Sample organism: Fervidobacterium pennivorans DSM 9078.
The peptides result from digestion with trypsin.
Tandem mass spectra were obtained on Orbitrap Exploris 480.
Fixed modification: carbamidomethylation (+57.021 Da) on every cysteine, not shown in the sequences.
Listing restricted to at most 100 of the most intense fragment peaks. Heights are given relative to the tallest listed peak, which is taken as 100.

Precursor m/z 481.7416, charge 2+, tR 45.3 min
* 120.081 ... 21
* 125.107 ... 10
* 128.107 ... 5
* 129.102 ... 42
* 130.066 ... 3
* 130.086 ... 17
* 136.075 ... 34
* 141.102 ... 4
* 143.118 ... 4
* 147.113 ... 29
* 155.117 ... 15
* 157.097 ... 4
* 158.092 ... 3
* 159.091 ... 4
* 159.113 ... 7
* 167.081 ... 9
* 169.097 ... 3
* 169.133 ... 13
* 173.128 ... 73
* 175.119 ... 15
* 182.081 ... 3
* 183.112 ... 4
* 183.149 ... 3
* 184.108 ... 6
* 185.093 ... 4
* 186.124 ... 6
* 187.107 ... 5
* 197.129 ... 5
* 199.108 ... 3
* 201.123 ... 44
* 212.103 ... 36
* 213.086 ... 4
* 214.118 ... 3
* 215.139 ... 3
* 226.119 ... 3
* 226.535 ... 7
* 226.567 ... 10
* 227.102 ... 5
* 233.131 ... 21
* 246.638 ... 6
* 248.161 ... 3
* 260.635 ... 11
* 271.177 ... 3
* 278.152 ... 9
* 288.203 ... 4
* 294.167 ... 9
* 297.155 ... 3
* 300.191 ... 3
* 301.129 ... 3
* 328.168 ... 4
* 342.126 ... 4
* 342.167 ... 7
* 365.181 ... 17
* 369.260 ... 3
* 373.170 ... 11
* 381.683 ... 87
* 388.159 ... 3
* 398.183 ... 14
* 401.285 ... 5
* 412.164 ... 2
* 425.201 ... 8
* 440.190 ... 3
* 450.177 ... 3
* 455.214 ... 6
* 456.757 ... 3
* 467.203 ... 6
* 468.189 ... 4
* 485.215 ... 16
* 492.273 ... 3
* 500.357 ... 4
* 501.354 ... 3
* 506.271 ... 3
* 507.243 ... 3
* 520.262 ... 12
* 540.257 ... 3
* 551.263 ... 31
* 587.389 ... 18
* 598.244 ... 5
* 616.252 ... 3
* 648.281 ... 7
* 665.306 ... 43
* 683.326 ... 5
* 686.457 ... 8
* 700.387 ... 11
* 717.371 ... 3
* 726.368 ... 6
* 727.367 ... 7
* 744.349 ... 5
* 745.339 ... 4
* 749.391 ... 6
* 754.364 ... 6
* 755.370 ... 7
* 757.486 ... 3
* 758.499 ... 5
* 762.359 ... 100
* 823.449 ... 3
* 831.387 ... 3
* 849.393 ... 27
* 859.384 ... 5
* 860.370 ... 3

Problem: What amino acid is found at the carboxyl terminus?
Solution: Lysine, symbol K.

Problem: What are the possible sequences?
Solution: LSPNWSMK 0.99

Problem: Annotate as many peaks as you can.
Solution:
* 129.102 = y1-H2O
* 130.086 = y1-NH3
* 147.113 = y1
* 157.097 = internal SP-CO
* 159.091 = immonium W
* 167.081 = internal SP-H2O
* 173.128 = a2
* 183.112 = b2-H2O
* 184.108 = internal PN-CO
* 185.093 = internal SP
* 201.123 = b2
* 212.103 = internal PN
* 278.152 = y2
* 301.129 = internal NW
* 365.181 = y3
* 373.170 = y6-NH3++
* 381.683 = y6++
* 388.159 = internal NWS
* 398.183 = internal PNW
* 425.201 = y7++
* 485.215 = internal SPNW
* 551.263 = y4
* 616.252 = internal PNWSM
* 648.281 = y5-NH3
* 665.306 = y5
* 744.349 = y6-H2O
* 745.339 = y6-NH3
* 762.359 = y6
* 831.387 = y7-H2O
* 849.393 = y7
Probably mixed in: RHPEYAVSVLLR (3+, m/z 480.61): y1 175.119, y2 288.203, b2 294.167, y3 401.285, y4 500.357, b4 520.262, y5 587.389, b5 683.326, y6 686.457, b6 754.364